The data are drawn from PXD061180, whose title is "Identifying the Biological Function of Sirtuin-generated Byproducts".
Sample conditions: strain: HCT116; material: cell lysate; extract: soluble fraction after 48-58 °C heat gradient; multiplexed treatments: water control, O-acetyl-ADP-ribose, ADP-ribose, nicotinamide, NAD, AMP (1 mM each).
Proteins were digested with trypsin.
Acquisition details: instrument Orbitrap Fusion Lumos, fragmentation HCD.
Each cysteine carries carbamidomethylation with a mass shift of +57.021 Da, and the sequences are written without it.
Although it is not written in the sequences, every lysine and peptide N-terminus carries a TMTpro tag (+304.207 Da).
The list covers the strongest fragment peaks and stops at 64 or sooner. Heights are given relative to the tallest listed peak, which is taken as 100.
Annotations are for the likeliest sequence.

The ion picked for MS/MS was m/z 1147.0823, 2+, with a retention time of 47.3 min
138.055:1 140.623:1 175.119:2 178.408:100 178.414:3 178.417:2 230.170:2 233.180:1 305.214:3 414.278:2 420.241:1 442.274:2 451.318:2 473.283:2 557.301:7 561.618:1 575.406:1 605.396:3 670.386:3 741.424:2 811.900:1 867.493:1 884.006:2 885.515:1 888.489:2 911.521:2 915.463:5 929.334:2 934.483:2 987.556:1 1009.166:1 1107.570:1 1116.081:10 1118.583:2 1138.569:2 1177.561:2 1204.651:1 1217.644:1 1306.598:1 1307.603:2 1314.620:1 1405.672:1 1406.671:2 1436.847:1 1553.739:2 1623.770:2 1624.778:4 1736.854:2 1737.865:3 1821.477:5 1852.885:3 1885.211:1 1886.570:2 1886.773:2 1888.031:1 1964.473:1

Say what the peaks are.
y1 +R	175.119
y9	915.463
y11 +FD	1177.561
y12 +E	1306.598
y13 +V	1405.672
y15 +AF	1623.770
y16 +I	1736.854
b1 +H	442.274
b2 +D	557.301
b3 +I	670.386
b4 +A	741.424
b5 +F	888.489
b6 +V	987.556
a1	414.278
p-NH3(2+)	1138.569
intact tag	305.214
y12+i	1307.603
y13+i	1406.671
y16+i	1737.865

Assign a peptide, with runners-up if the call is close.
HDIAFVEFDNEVQAGAAR - 99%

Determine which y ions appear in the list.
y1, y9, y11, y12, y13, y15 and y16.

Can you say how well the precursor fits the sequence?
We calculate m/z 1147.0803, so the error is +1.8 ppm.

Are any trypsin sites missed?
Zero missed sites.

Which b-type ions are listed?
b1, b2, b3, b4, b5 and b6.